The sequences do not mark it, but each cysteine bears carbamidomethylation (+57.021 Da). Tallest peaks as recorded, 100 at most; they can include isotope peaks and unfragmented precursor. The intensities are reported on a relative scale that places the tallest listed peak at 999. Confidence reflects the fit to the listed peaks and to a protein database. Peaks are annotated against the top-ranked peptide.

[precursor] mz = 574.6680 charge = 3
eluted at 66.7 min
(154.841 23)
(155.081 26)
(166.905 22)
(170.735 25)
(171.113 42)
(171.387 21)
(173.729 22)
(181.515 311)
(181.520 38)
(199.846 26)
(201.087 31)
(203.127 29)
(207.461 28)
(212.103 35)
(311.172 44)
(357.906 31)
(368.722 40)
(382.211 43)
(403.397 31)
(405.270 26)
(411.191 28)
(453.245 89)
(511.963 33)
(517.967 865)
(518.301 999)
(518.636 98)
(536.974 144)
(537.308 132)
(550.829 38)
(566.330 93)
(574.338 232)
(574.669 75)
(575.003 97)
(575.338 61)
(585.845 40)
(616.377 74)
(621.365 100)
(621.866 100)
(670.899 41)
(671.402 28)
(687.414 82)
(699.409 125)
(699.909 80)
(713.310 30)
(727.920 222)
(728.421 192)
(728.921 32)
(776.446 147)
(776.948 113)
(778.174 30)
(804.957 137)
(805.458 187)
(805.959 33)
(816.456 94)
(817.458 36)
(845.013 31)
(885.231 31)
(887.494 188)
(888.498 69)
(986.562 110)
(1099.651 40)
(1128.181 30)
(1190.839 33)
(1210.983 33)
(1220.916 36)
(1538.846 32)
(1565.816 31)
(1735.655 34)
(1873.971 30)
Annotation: 616.377 -> y5+, 687.414 -> y6+, 816.456 -> y7+, 887.494 -> y8+, 986.562 -> y9+, 1099.651 -> y10+, 585.845 -> y11++, 621.365 -> y12++, 670.899 -> y13++, 699.409 -> y14++, 727.920 -> y15++, 776.446 -> y16++, 517.967 -> y16+++, 804.957 -> y17++, 536.974 -> y17+++, 171.113 -> b2+, 382.211 -> b5+, 574.669 -> p+++, 212.103 -> int. GPG, 311.172 -> int. PGGV, 453.245 -> int. PGGVAA, 518.301 -> y16+++ isotope, 518.636 -> y16+++ 2nd isotope, 537.308 -> y17+++ isotope, 575.003 -> p+++ isotope, 575.338 -> p+++ 2nd isotope, 621.866 -> y12++ isotope, 671.402 -> y13++ isotope, 699.909 -> y14++ isotope, 728.421 -> y15++ isotope, 728.921 -> y15++ 2nd isotope, 776.948 -> y16++ isotope, 805.458 -> y17++ isotope, 805.959 -> y17++ 2nd isotope, 817.458 -> y7+ isotope, 888.498 -> y8+ isotope
Interpretation: LGPGGVAALVAEAEALRK (almost certain, 99%)
Modifications: none
Calculated monoisotopic mass: 1720.9836 Da
Intensity explained: 76%
Cleavages seen: 13 of 17
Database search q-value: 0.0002
Protein: Uncharacterized protein (CHLRE_01g041500v5, A0A2K3E7I9)
Residues: 662-679
Protein's organism: Chlamydomonas reinhardtii
Neutral mass: 1720.982 Da
Order taken from the database: E14-K18

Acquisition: This one is from Chlamydomonas reinhardtii. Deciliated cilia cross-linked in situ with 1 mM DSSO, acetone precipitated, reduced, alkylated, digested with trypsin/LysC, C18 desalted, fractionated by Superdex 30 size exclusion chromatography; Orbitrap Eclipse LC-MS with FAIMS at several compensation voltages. Experimental condition: strain: CC-4422 (dhc1b-3, mt+); genotype: dhc1b-3 temperature-sensitive dynein-2 heavy chain mutant; material: cilia; treatment: 34 °C for 10 hours, in situ DSSO cross-linking; medium: Tris-acetate-phosphate (TAP); extract: DSSO cross-linked peptides, size exclusion chromatography fraction; fraction: SEC C4. The protease used was trypsin. Instrument = Orbitrap Eclipse.